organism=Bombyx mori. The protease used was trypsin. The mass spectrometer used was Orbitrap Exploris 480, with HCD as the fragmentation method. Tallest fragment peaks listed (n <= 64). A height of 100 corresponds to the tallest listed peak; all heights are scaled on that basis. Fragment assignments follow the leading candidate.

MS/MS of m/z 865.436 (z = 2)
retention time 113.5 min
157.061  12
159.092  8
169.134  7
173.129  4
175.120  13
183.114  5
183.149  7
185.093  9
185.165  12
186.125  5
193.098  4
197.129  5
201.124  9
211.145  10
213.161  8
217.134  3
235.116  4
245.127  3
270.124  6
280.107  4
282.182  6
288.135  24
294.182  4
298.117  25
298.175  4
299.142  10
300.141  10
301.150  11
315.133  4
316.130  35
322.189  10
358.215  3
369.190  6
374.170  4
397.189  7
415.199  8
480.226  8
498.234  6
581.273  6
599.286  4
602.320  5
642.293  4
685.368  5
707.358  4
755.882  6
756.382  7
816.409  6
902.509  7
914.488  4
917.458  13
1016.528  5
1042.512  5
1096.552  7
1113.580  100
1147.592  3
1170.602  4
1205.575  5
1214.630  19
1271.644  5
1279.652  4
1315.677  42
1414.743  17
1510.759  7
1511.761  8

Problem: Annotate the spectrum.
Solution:
y1 +R 175.120
y2 +F 322.189
y5 +YSI 685.368
y6 +M 816.409
y7 +T 917.458
y8 +V 1016.528
y9 +P 1113.580
y10 +T 1214.630
y11 +T 1315.677
y12 +V 1414.743
b2 +EW 316.130
b3 +V 415.199
y9-NH3 1096.552
b2-H2O 298.117
b3-H2O 397.189
b4-H2O 498.234
b5-H2O 599.286
a2 288.135
int. PV-CO 169.134
int. VT-CO 173.129
int. VT-H2O 183.114
int. PV 197.129
int. VT 201.124
int. TPV 298.175
immonium W 159.092

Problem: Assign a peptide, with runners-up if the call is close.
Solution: EWVTTPVTMYSIFR (99%)

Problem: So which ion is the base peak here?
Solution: Peak at m/z 1113.580, assigned y9: the last 9 residues (PVTMYSIFR), charge 1+.

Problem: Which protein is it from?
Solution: Peptidase M14 domain-containing protein (A0A8R2C9N3), residues 191 to 204; the same sequence is also encoded elsewhere (other genes: 1).